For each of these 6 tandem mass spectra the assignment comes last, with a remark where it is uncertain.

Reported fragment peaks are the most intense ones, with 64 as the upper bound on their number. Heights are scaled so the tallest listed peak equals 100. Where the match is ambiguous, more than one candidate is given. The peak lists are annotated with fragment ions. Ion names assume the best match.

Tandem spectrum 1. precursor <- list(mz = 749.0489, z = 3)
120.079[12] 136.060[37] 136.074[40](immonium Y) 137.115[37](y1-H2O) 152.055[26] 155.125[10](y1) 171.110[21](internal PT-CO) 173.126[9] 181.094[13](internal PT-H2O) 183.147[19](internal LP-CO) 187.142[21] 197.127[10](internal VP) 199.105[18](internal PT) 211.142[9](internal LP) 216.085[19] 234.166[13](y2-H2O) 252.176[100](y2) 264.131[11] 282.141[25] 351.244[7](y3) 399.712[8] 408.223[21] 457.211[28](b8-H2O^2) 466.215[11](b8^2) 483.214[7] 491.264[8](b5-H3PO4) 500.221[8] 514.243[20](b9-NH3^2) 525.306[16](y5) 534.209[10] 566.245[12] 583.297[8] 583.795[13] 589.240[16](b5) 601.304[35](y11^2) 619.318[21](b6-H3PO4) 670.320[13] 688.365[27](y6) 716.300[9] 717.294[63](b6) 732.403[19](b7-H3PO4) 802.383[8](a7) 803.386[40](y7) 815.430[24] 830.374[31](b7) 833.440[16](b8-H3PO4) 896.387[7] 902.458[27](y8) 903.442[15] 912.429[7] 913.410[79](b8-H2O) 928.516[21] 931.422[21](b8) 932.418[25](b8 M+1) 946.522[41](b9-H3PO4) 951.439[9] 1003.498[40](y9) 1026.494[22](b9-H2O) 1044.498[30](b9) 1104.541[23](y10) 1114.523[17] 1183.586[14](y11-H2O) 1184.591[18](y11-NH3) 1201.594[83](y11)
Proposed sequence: K(+8.01)LS(+79.97)GDQITLPTTVDYSSVPK(+8.01)
Chance of being right: 99%
Stretches of unproven order: K1-D5

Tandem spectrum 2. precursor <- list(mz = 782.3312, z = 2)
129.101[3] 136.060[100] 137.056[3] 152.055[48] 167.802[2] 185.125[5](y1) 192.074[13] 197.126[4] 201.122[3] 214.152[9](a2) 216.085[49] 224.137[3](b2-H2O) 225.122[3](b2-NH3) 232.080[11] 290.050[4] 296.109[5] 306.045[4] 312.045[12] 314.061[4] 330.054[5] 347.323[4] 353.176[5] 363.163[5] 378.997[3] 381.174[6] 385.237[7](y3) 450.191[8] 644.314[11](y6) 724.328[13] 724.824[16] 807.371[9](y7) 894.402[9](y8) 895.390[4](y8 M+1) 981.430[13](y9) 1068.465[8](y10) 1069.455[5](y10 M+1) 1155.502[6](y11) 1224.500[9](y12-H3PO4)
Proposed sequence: QLS(+79.97)SSSSYSGDISR(+10.01)
Chance of being right: 95%
Competing matches: QLSS(+79.97)SSSYSGDISR(+10.01) (5%)
Too few site-determining ions to place the modification firmly.
Stretches of unproven order: Q1-S3, S9-D11, I12-S13

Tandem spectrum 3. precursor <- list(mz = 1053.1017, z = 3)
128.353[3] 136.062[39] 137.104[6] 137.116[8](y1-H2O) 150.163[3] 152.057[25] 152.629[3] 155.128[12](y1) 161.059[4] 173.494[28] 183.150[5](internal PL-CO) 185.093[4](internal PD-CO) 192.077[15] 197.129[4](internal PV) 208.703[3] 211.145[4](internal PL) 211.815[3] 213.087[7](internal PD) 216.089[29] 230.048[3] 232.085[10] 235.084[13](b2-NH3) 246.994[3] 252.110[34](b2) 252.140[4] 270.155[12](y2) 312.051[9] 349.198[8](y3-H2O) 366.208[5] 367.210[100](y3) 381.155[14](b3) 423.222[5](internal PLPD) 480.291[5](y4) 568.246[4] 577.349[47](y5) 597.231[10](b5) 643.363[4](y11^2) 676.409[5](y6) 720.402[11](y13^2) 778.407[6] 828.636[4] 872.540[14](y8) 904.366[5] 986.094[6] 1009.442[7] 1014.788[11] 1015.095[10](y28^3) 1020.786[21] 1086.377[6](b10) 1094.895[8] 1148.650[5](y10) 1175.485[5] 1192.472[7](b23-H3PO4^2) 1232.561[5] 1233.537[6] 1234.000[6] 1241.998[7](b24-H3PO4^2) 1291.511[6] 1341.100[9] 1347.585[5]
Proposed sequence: NHETDGGS(+79.97)AHGDDDDDGPHFEPVVPLPDK(+8.01)
Chance of being right: 95%
Stretches of unproven order: T4-D5, G6-H10, G11-D16, G17-P18, F20-E21, P22-V23

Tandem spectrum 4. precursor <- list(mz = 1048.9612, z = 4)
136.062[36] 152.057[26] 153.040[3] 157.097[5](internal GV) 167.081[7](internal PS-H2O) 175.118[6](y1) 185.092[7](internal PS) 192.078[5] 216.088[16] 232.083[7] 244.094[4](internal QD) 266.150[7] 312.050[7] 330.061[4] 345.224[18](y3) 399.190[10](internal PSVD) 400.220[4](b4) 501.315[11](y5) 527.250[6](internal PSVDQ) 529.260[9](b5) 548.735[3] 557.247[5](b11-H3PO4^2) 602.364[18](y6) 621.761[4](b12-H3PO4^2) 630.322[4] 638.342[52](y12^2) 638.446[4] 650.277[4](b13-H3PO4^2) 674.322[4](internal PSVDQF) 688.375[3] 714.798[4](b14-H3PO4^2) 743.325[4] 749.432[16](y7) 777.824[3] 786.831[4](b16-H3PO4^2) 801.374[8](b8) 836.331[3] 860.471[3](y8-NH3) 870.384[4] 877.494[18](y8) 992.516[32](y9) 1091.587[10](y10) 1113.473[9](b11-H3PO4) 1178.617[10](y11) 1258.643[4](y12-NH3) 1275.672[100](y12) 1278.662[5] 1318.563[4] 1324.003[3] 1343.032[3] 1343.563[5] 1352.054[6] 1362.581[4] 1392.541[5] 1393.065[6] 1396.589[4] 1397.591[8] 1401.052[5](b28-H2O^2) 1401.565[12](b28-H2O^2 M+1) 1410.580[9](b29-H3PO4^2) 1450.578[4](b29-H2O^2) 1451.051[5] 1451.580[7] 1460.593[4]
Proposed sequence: KGDVEGSQS(+79.97)QDEGEGSGESERGSGSQSSVPSVDQFTGVGIR
Chance of being right: 80%
Competing matches: KGDVEGS(+79.97)QSQDEGEGSGESERGSGSQSSVPSVDQFTGVGIR (15%)
Too few site-determining ions to place the modification firmly.

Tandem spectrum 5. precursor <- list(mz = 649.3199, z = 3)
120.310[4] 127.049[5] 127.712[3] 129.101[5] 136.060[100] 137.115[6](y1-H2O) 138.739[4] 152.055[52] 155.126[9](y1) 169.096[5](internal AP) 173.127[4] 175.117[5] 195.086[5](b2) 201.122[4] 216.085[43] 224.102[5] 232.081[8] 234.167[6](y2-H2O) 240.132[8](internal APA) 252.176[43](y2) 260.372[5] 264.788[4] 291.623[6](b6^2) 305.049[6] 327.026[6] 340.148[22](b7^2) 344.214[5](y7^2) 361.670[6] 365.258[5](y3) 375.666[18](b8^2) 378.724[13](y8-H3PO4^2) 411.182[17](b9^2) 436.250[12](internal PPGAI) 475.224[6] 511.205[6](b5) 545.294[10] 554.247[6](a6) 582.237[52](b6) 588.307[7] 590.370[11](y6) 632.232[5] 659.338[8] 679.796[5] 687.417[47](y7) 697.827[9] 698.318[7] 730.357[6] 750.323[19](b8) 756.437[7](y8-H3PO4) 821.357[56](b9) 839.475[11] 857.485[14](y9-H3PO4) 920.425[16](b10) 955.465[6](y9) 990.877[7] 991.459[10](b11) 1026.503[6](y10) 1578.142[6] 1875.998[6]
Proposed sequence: HGGVC(+57.02)APAAVATS(+79.97)PPGAIPK(+8.01)
Chance of being right: 98%
Stretches of unproven order: H1-G2, G3-C5, T12-S13, P15-A17

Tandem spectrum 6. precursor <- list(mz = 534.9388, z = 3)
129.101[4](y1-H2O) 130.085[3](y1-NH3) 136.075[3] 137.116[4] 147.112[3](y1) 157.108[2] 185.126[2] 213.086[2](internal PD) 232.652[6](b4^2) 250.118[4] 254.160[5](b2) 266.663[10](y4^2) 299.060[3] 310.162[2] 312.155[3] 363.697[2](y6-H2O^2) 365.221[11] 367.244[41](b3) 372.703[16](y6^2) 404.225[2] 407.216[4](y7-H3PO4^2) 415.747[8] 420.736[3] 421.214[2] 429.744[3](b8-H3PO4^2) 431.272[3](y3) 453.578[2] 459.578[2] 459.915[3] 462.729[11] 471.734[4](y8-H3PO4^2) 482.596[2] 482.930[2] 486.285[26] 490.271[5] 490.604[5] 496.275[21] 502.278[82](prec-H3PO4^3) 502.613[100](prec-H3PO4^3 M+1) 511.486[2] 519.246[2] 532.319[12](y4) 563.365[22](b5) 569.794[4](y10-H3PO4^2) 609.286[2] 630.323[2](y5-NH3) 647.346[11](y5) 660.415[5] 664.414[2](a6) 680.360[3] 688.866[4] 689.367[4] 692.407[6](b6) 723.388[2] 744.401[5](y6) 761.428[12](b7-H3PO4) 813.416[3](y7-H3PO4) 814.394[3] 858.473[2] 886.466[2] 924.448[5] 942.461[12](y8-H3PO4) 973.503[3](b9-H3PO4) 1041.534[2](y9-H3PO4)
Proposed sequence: RPLPVES(+79.97)PDTQRK
Chance of being right: 99%
Stretches of unproven order: R1-P2, Q11-R12

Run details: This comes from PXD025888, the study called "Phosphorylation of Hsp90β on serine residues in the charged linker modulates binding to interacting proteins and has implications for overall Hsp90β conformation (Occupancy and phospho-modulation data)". Origin (species): Homo sapiens. The experiment used Orbitrap Fusion as its mass spectrometer.